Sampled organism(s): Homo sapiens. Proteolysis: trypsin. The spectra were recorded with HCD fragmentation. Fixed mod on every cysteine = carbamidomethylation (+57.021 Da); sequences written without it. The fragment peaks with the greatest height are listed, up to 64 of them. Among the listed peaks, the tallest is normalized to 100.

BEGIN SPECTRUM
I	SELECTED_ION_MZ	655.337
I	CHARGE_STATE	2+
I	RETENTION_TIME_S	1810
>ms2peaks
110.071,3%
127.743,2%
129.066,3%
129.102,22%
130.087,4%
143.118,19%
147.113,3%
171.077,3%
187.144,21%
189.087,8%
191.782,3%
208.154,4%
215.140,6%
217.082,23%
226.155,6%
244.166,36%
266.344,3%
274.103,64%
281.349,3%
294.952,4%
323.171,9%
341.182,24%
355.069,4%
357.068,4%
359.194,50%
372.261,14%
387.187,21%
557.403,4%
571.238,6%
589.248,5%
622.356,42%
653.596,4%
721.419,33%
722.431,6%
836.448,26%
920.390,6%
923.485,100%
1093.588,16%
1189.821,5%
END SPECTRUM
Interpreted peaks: 147.113: y1, 244.166: y2, 372.261: y3, 622.356: y5, 721.419: y6, 836.448: y7, 923.485: y8, 1093.588: y10, 217.082: b2, 274.103: b3, 387.187: b4, 589.248: b6, 129.102: y1-H2O, 130.087: y1-NH3, 226.155: y2-H2O, 571.238: b6-H2O, 189.087: a2, 359.194: a4
Interpretation: TDGISN[Deamidated]VSYKPK
Conf.: 99%
Elemental formula: C57H92N14O21
Intensity explained: 78%
From protein: Dynein axonemal intermediate chain 7 (DNAI7, Q6TDU7)
Position in protein: 465-476
Order not fixed by the main ion series: T1-D2, S8-Y9